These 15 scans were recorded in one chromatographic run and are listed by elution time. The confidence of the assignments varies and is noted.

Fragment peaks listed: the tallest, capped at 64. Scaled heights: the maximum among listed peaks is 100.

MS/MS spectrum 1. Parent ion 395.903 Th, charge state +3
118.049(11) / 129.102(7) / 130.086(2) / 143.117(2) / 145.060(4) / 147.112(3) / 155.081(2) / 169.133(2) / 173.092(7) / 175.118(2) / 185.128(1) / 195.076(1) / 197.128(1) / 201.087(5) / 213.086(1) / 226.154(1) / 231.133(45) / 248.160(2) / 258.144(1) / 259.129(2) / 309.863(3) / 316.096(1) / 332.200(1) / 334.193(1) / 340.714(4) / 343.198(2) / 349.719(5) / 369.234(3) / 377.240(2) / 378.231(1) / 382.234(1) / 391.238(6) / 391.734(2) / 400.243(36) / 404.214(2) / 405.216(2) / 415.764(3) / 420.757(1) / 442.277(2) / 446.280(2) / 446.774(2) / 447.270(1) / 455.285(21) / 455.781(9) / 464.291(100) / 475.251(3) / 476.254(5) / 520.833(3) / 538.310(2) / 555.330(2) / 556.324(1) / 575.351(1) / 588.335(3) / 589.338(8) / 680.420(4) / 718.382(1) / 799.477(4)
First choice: NQLKLLNNTK
Est. probability: 0.50
Other candidates: none found
Fragment annotation: 147.112 y1+ | 248.160 y2+ | 476.254 y4+ | 589.338 y5+ | 415.764 y7++ | 130.086 y1-NH3+ | 231.133 y2-NH3+ | 173.092 y3-NH3++ | 343.198 y6-NH3++

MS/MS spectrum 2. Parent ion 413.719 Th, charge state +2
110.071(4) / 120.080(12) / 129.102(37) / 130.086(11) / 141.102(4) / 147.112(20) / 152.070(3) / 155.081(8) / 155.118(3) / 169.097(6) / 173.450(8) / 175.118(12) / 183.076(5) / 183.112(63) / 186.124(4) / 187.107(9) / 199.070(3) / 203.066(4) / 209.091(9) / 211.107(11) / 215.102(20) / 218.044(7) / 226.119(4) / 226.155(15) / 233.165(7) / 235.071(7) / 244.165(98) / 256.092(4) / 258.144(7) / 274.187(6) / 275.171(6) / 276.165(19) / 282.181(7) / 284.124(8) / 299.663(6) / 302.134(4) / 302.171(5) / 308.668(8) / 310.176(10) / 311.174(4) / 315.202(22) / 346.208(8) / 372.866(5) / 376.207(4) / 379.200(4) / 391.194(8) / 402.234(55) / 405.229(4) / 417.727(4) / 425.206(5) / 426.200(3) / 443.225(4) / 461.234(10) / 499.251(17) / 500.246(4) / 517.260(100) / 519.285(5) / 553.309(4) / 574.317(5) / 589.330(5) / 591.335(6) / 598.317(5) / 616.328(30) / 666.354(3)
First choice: no reliable match

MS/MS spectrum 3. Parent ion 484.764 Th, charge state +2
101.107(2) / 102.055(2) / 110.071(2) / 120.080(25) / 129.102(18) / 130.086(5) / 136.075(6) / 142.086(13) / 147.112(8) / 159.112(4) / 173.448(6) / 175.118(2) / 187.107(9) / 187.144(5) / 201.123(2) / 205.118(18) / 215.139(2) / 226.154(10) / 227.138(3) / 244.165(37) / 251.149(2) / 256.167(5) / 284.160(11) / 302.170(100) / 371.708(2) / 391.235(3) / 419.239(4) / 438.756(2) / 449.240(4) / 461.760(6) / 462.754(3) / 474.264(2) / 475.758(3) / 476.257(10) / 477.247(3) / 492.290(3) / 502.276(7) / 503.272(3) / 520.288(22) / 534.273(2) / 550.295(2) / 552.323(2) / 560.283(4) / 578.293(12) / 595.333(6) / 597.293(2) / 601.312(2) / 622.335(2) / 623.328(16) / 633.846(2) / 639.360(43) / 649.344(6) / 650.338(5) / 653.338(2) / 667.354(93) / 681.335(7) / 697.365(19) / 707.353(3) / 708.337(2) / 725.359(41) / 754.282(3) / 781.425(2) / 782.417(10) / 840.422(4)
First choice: unassigned

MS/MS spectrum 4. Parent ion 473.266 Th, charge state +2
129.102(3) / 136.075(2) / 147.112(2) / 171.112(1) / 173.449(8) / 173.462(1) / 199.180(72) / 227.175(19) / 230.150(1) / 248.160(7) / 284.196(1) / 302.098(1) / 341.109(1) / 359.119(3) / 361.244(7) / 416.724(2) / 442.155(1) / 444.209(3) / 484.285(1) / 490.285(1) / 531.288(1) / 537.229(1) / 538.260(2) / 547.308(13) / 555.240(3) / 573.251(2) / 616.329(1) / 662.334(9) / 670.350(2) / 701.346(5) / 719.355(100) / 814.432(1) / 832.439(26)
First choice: IIGEVTADK
Est. probability: 0.70
Other candidates: none found
Fragment annotation: 147.112 y1+ | 662.334 y6+ | 719.355 y7+ | 832.439 y8+ | 416.724 y8++ | 227.175 b2+ | 284.196 b3+ | 129.102 y1-H2O+ | 701.346 y7-H2O+ | 814.432 y8-H2O+ | 199.180 a2+ | 171.112 IG internal

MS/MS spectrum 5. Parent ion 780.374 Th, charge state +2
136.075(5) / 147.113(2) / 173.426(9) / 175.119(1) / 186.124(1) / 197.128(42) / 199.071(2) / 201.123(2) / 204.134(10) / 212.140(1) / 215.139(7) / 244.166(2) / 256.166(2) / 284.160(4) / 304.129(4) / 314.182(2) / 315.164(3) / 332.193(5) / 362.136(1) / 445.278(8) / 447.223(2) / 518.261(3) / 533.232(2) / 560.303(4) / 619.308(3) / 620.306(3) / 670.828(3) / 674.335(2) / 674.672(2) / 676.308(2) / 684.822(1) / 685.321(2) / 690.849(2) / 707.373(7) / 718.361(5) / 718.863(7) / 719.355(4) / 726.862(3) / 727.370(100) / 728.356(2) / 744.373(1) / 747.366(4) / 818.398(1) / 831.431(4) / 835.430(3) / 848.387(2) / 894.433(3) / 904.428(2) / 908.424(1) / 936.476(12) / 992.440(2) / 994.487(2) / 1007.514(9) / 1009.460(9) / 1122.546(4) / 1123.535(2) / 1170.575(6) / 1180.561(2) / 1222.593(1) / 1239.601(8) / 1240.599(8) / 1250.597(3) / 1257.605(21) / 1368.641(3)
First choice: no peptide assigned

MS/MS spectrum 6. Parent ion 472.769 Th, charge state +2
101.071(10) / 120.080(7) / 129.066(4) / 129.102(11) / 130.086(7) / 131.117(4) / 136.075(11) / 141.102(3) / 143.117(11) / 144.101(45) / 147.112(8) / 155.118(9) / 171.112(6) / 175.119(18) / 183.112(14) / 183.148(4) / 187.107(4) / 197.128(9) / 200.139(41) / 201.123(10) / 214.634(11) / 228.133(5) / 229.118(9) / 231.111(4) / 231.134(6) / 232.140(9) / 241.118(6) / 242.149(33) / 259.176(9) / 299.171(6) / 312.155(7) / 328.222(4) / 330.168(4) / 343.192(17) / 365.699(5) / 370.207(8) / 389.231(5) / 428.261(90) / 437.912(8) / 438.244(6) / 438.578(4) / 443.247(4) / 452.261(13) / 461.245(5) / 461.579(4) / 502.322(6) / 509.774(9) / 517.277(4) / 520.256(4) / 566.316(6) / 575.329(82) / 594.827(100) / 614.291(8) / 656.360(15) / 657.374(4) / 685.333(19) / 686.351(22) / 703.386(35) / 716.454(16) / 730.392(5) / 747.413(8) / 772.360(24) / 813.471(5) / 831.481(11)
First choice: no confident match

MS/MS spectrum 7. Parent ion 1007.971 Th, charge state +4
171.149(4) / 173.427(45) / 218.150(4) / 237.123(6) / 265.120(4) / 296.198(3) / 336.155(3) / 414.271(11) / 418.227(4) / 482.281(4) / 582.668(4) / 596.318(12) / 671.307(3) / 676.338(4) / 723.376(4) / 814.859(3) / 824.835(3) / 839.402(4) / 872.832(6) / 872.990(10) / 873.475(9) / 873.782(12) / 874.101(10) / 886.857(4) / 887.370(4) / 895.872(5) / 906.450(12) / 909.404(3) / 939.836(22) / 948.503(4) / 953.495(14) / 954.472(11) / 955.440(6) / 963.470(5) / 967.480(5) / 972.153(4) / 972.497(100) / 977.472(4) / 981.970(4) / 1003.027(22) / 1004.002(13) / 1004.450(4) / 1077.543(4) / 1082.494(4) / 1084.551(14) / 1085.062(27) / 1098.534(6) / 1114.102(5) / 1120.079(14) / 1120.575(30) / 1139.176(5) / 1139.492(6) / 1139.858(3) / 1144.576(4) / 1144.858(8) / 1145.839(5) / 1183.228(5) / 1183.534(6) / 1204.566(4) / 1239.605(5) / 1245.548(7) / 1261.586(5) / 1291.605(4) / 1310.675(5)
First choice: unidentified

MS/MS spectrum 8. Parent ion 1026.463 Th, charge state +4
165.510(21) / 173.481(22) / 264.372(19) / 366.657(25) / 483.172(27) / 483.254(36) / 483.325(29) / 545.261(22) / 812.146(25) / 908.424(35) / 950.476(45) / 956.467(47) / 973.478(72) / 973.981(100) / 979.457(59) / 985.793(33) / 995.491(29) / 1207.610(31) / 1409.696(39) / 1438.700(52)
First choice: unidentified

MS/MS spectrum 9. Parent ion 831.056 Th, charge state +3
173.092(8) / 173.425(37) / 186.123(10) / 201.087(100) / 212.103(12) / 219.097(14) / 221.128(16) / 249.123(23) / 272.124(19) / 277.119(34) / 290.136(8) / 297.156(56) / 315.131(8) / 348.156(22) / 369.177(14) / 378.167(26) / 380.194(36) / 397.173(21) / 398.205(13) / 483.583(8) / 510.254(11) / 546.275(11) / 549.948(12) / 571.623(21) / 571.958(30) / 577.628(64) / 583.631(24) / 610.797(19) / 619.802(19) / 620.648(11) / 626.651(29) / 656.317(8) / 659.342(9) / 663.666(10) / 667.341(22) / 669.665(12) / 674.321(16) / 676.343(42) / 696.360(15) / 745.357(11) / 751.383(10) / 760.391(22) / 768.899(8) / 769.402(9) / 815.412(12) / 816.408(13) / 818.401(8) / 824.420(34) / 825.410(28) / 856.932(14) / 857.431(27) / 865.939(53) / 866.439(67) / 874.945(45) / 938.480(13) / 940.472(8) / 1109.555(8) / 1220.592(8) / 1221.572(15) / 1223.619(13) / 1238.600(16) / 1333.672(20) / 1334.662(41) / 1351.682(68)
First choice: not identified

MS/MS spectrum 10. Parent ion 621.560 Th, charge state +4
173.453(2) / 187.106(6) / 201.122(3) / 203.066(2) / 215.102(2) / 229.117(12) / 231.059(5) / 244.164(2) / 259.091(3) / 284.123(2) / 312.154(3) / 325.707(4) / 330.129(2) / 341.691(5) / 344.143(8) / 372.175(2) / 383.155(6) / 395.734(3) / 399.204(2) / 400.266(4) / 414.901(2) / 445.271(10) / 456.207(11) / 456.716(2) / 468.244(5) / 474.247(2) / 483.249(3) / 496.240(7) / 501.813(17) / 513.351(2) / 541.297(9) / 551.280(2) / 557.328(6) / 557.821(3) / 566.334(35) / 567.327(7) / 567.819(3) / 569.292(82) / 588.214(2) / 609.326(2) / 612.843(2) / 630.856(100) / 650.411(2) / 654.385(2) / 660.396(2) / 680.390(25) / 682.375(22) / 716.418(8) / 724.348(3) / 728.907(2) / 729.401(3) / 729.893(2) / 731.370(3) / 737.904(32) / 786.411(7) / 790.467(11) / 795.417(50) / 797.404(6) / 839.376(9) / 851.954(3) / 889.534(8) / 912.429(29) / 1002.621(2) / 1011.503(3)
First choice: no reliable match

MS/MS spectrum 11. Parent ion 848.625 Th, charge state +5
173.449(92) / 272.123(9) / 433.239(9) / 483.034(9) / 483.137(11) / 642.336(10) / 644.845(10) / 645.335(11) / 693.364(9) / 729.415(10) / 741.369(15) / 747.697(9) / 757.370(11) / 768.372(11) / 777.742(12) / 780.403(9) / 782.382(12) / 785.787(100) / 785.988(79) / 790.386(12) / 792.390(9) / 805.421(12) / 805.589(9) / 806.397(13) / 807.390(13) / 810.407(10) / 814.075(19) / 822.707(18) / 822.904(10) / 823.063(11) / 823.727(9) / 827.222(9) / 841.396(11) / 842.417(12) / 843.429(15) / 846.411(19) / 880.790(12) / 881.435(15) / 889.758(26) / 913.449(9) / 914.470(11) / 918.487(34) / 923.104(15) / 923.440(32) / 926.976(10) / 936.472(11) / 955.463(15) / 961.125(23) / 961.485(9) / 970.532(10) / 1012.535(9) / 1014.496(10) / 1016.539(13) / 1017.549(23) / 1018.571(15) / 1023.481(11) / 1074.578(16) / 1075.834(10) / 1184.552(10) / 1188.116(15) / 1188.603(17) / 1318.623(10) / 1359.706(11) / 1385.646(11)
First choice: KVGEDIYIVGVDALTEAVQNVM[Oxidation]EGKM[Oxidation]TGTVFNDHISQAK
Est. probability: 0.55
Other candidates: none found
Fragment annotation: 433.239 y4+ | 846.411 y23+++ | 923.104 y25+++ | 642.336 b6+ | 805.421 b7+ | 918.487 b8+ | 1017.549 b9+ | 1074.578 b10+ | 644.845 b12++ | 1359.706 b13+ | 780.403 y7-H2O+ | 843.429 b16-NH3++ | 923.440 y25+++ isotope

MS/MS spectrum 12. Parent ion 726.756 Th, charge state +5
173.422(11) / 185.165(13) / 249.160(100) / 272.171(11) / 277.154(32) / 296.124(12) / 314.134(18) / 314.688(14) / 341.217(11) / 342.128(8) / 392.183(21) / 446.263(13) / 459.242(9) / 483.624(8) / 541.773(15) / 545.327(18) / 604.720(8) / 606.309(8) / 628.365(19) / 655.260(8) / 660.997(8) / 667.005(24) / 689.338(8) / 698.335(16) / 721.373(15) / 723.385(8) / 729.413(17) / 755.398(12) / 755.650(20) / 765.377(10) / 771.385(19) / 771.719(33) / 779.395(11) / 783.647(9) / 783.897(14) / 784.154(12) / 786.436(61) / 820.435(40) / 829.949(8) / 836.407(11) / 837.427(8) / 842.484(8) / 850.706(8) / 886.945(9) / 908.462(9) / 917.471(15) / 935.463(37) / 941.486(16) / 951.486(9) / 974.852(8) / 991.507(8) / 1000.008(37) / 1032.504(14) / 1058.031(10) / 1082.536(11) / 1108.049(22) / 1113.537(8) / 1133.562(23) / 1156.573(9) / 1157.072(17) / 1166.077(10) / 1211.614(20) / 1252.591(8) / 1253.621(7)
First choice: no reliable match

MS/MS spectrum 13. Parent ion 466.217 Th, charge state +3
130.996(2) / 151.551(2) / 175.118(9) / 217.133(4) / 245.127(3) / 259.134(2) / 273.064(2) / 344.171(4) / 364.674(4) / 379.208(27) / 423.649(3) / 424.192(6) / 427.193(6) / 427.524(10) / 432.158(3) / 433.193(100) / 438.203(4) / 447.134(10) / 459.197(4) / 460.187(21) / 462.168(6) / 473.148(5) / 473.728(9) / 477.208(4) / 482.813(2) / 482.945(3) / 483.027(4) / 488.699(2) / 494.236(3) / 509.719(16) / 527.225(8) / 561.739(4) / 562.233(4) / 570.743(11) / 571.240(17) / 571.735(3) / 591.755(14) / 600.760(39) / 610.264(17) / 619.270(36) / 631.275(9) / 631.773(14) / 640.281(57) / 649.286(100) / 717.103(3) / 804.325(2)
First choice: not identified

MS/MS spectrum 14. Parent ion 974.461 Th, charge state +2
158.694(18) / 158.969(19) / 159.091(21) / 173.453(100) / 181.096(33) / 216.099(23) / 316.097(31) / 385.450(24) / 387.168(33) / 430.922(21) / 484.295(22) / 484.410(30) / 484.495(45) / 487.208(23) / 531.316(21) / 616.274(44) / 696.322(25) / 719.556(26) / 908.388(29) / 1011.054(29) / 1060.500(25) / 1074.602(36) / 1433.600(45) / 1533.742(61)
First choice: C[+58.0055]PGVGDDTAC[+58.0055]VVALLTAAR
Est. probability: 0.60
Other candidates: none found
Fragment annotation: 531.316 y5+ | 1074.602 y10+ | 1533.742 y15+ | 316.097 b3+

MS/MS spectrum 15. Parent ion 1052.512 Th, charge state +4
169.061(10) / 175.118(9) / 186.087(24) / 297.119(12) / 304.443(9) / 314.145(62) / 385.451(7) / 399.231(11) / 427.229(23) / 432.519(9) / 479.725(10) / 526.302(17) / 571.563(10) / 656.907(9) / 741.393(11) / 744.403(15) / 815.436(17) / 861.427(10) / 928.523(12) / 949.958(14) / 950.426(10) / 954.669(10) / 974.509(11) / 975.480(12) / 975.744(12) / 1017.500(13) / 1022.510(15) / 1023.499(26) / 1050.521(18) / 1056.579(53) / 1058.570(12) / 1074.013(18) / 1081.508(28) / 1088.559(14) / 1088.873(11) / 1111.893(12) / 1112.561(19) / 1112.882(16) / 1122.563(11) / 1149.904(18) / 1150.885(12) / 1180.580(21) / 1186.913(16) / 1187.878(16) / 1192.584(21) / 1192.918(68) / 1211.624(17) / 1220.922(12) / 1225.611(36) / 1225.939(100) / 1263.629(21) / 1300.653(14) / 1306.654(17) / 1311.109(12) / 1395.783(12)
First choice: no peptide assigned

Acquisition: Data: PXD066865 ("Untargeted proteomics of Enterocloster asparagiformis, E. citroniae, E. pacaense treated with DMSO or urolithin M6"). The protease used was trypsin. Instrument used: Orbitrap Fusion.